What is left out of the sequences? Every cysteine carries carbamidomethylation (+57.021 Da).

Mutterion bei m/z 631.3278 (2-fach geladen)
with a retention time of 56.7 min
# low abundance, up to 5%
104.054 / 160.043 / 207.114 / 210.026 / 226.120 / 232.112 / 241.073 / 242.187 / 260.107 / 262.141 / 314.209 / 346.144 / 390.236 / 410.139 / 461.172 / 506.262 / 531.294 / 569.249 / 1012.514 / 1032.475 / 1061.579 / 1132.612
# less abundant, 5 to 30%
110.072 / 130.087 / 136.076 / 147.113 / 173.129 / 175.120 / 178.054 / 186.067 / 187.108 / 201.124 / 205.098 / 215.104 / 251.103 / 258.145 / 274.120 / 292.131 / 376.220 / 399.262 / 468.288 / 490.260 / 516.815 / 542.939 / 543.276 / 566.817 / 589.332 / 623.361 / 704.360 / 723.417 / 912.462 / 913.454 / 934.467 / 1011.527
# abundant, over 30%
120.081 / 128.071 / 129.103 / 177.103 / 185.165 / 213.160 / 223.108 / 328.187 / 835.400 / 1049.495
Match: LVDVMDVNTQK
How sure: 0.99
Alternative assignments: nothing close
Modified residues: none; Formula: C53H92N14O19S; Precursor mass error: +2.1 ppm; Intensity explained: 43%; Bonds covered: 8 of 10; Precursor neutral mass: 1260.641 Da
Assignments:
| m/z | ion |
|---|---|
| 104.054 | immonium M |
| 129.103 | y(1)-H2O |
| 130.087 | y(1)-NH3 |
| 147.113 | y(1) |
| 185.165 | a(2) |
| 213.160 | b(2) |
| 258.145 | y(2)-NH3 |
| 328.187 | b(3) |
| 346.144 | internal-DVM |
| 376.220 | y(3) |
| 461.172 | internal-DVMD |
| 490.260 | y(4) |
| 589.332 | y(5) |
| 704.360 | y(6) |
| 835.400 | y(7) |
| 934.467 | y(8) |
| 1032.475 | y(9)-NH3 |
| 1049.495 | y(9) |

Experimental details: Sample origin: Homo sapiens. Sample details: treatment: SP1 motif DNA; method: label-free; reduction/alkylation: DTT and iodoacetamide. The proteins underwent trypsin digestion. Note that fragmentation was by HCD.